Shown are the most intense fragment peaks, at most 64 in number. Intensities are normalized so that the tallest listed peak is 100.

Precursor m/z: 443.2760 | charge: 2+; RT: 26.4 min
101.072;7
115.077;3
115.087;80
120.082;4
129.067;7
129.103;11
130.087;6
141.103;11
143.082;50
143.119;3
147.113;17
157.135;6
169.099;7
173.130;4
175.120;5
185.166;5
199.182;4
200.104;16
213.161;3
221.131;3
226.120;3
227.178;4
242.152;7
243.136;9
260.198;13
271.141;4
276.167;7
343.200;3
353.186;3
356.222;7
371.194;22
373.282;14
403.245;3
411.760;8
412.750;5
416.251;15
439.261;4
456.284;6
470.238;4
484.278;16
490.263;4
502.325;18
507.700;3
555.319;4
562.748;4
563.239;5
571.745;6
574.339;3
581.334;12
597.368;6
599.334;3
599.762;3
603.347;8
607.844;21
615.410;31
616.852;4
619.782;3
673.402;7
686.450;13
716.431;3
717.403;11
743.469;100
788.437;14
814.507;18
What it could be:
- AAGALEILK | 0.99
Modifications: none | Molecular formula: C40H72N10O12 | Precursor error: +4.9 ppm | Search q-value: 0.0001 | From protein: NADH-quinone oxidoreductase subunit F (SAMN02745219_01617, A0A1M6G3T9) | Measured neutral mass: 884.537 Da
Peaks accounted for: int. AG-CO (101.072), a(2) (115.087), int. AG (129.067), y(1)-H2O (129.103), y(1)-NH3 (130.087), b(2) (143.082), y(1) (147.113), int. IL-CO (199.182), b(3) (200.104), int. IL (227.178), int. GAL (242.152), int. LE (243.136), y(2) (260.198), b(4) (271.141), int. LEI (356.222), int. GALE (371.194), y(3) (373.282), y(4) (502.325), y(5) (615.410), y(6) (686.450), y(7) (743.469), y(8) (814.507)

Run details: This sample is of Desulfofundulus sp. TPOSR origin. The proteins had been digested by trypsin. Instrument: Orbitrap Exploris 480 (fragmentation by HCD).